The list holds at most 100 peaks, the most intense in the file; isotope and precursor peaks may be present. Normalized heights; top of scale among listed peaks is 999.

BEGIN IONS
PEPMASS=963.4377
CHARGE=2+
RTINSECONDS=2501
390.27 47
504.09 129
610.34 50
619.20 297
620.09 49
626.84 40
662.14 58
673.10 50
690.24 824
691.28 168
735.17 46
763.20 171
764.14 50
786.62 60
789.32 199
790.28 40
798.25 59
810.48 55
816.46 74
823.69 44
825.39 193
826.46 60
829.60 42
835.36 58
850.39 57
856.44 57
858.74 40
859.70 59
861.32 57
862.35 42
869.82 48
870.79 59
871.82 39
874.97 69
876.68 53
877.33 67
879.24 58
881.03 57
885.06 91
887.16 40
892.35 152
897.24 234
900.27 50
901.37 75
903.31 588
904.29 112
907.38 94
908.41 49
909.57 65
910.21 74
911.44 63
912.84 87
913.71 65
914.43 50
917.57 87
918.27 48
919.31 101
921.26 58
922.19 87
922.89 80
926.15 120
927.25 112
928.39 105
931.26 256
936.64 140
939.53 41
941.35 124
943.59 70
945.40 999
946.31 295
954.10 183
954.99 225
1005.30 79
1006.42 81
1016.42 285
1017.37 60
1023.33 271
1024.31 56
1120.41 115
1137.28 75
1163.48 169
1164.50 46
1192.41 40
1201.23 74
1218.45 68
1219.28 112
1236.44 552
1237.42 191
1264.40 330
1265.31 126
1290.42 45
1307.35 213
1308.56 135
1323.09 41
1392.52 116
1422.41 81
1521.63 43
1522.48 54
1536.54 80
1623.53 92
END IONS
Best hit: M(diox)IQEQTM(ox)LNVADNSGAR
Estimated probability: 80%
Fragment assignments: 504.09: y5; 619.20: y6; 620.09: y6 isotope; 662.14: b5; 673.10: y7-NH3; 690.24: y7; 691.28: y7 isotope; 735.17: a6; 763.20: b6; 764.14: b6 isotope; 789.32: y8; 790.28: y8 isotope; 825.39: y15++; 892.35: b7-H2O; 903.31: y9; 904.29: y9 isotope; 910.21: b7; 1005.30: b8-H2O; 1016.42: y10; 1017.37: y10 isotope; 1023.33: b8; 1024.31: b8 isotope; 1120.41: b9-NH3; 1137.28: b9; 1163.48: y11; 1164.50: y11 isotope; 1218.45: b10-H2O; 1236.44: b10; 1237.42: b10 isotope; 1264.40: y12; 1265.31: y12 isotope; 1290.42: b11-NH3; 1307.35: b11; 1392.52: y13; 1422.41: b12; 1521.63: y14; 1536.54: b13; 1623.53: b14

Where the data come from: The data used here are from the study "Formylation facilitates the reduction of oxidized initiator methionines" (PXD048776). Sample species: Escherichia coli. Experimental condition: method: C18 nanoLC, Orbitrap Fusion Lumos, positive mode, DDA CID. The digest was prepared with trypsin. Method used for fragmentation: CID. MS2 resolution: low (0.5 m/z tolerance).